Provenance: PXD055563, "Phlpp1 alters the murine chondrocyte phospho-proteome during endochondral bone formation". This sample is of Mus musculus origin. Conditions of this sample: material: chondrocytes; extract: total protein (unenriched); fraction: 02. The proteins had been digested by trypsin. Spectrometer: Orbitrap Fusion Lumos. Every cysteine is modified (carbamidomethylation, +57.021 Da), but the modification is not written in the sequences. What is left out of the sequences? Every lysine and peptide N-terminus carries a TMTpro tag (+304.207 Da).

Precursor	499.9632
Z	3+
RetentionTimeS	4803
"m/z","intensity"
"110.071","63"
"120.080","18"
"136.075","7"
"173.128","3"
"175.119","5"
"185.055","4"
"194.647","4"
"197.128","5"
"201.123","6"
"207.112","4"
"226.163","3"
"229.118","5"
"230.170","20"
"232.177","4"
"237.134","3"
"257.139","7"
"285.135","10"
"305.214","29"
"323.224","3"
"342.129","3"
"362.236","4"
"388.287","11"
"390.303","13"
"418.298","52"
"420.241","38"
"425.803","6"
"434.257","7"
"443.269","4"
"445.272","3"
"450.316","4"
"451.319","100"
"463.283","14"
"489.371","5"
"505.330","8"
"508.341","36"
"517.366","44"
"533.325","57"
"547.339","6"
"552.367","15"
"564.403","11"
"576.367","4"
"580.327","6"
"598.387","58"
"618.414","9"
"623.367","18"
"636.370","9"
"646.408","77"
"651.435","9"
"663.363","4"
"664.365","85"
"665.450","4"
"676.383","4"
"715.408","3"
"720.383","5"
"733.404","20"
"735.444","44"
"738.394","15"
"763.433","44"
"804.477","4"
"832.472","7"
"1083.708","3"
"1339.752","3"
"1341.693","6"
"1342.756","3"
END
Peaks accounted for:
  451.32 y1 +K
  226.16 y1^2+
  598.39 y2 +F
  735.44 y3 +H
  420.24 b1 +D
  533.33 b2 +I
  664.37 b3 +M
  763.43 b4 +V
  505.33 a2
  636.37 a3
  237.13 VH internal
  257.14 HF-CO internal
  285.14 HF internal
  110.07 Imm-H
  120.08 Imm-F
  305.21 whole tag
Peptide: DIMVHFK (99%)
Modifications: only the fixed ones | Elemental formula: C57[13C]14H114N12[15N]4O16S | Theoretical neutral mass: 1496.8671 Da | Bonds covered: 6 of 6 | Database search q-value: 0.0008 | Protein match: Cullin-4A (Cul4a, Q3TCH7) | Position in protein: 503-509 | Species: Mus musculus | Order not shown by the fragments: none